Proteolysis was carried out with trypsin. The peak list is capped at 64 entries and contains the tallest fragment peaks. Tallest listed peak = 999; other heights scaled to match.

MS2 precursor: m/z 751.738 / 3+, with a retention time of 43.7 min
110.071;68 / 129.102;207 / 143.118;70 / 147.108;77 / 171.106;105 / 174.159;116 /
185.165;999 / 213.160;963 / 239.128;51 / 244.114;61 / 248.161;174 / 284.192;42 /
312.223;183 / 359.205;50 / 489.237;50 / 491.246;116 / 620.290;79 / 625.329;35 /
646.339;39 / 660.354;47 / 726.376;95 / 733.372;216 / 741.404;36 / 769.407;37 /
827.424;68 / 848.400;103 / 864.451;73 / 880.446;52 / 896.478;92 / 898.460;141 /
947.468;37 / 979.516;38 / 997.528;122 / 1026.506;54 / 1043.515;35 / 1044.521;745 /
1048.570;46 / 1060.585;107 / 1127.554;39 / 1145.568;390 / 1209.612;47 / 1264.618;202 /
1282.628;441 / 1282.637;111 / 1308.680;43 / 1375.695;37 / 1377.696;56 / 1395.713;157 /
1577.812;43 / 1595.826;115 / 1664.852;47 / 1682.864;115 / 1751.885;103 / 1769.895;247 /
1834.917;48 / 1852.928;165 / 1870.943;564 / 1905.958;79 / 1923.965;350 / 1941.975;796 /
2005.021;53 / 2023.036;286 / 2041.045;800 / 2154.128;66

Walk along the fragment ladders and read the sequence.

Precursor: m/z 751.738; charge: 3+; neutral mass: 2252.192 Da.

With water plus a proton (19.018) as the starting point, the y ladder from the C-terminus reads:
y2 248.161: +229.143 = a mass that would fit K + T
y4 491.246: +243.085 = a mass that would fit D + Q, or E + N, or G + W
y5 620.290: +129.044 = E
y6 733.372: +113.082 = L/I
y7 848.400: +115.028 = D
y8 947.468: +99.068 = V
y9 1044.521: +97.053 = P
y10 1145.568: +101.047 = T
y11 1282.628: +137.060 = H
y12 1395.713: +113.085 = L/I
y14 1595.826: +200.113 = a mass that would fit L/I + S, or T + V
y15 1682.864: +87.038 = S
y16 1769.895: +87.031 = S
y17 1870.943: +101.048 = T
y18 1941.975: +71.032 = A
y19 2041.045: +99.070 = V
y20 2154.128: +113.083 = L/I
From the end of the y ladder to the whole peptide (MH+): 99.07 = V

Partial sequence: VLVATSS[200.113]LHTPVDLE[243.085][229.143]. Any L could be I.

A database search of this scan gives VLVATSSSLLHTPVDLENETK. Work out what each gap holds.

- SL: calculated 200.116, observed 200.113
- NE: calculated 243.086, observed 243.085
- TK: calculated 229.143, observed 229.143
Peptide mass: 2252.190 Da (calculated).

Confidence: firm
Labelled peaks: 248.161 y2, 491.246 y4, 620.290 y5, 733.372 y6, 848.400 y7, 947.468 y8, 1044.521 y9, 1145.568 y10, 1282.628 y11, 1395.713 y12, 1595.826 y14, 1682.864 y15, 1769.895 y16, 1870.943 y17, 1941.975 y18, 2041.045 y19, 2154.128 y20, 213.160 b2, 129.102 y1-H2O, 1026.506 y9-H2O, 1127.554 y10-H2O, 1264.618 y11-H2O, 1377.696 y12-H2O, 1577.812 y14-H2O, 1664.852 y15-H2O, 1751.885 y16-H2O, 1852.928 y17-H2O, 1923.965 y18-H2O, 2023.036 y19-H2O, 185.165 a2, 110.071 imm H